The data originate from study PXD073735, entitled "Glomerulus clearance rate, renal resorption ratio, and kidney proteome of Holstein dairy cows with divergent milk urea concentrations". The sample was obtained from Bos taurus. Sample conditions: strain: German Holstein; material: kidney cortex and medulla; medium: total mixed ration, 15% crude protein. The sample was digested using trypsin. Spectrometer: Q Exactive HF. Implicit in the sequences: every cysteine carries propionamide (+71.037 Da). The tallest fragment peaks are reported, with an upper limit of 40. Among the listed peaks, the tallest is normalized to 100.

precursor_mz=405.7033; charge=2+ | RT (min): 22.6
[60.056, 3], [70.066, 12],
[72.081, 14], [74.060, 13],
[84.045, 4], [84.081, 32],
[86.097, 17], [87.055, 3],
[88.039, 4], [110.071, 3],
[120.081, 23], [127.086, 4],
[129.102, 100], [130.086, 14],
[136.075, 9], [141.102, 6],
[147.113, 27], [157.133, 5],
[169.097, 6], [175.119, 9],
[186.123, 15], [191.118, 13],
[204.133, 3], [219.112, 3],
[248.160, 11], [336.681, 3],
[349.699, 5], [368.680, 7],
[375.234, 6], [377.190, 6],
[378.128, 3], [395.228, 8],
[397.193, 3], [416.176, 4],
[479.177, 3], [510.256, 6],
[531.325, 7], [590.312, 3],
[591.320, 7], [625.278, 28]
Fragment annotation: {"y(1)": 147.113, "y(2)": 248.160, "y(3)": 395.228, "y(4)": 510.256, "y(5)": 625.278, "y(6)^2": 377.190, "b(2)": 186.123, "b(4)": 416.176, "y(1)-H2O": 129.102, "y(1)-NH3": 130.086, "y(6)-NH3^2": 368.680, "b(2)-NH3": 169.097, "p-NH3^2": 397.193, "internal DDF": 378.128, "internal DDFT": 479.177, "Imm-T": 74.060, "Imm-K-NH3": 84.081, "Imm-D": 88.039, "Imm-F": 120.081}
Proposed peptide: GKDDFTK [99%]
Modified residues: none
Formula: C35H55N9O13
Calculated mass: 809.3919 Da
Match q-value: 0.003
Measured neutral mass: 809.392 Da
Order not shown by the fragments: none